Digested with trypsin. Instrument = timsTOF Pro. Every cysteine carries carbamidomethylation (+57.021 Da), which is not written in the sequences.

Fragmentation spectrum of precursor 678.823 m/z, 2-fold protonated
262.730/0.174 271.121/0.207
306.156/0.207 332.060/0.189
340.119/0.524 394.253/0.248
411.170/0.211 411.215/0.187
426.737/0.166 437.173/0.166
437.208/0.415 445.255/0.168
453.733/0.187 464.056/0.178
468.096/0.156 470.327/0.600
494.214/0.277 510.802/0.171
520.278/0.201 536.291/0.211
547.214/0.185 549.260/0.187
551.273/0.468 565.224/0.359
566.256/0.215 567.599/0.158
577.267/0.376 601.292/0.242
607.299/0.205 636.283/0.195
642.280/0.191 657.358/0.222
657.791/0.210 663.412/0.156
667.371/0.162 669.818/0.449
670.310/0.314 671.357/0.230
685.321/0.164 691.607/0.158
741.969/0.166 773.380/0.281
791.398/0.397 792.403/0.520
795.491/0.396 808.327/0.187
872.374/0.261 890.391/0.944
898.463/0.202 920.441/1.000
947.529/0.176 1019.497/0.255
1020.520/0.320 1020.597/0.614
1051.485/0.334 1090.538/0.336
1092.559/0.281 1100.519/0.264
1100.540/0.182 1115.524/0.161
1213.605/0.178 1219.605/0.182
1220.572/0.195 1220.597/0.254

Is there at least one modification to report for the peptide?
None to report.

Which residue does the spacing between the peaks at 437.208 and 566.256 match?
The difference is 129.048, which corresponds to glutamate (E), residue mass 129.043.

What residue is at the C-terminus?
Arginine, i.e. R.

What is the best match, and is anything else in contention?
HEAVELTAAEMR (99%)

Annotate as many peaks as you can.
306.156: y2
577.267: y5
791.398: y7
920.441: y8
1019.497: y9
1090.538: y10
1219.605: y11
437.208: b4
566.256: b5
1051.485: b10
773.380: y7-18
601.292: y11-18^2
669.818: parent-18^2
670.310: parent-17^2

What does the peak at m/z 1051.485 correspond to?
Peak at m/z 1051.485, assigned b10: the first 10 residues (HEAVELTAAE), charge 1+.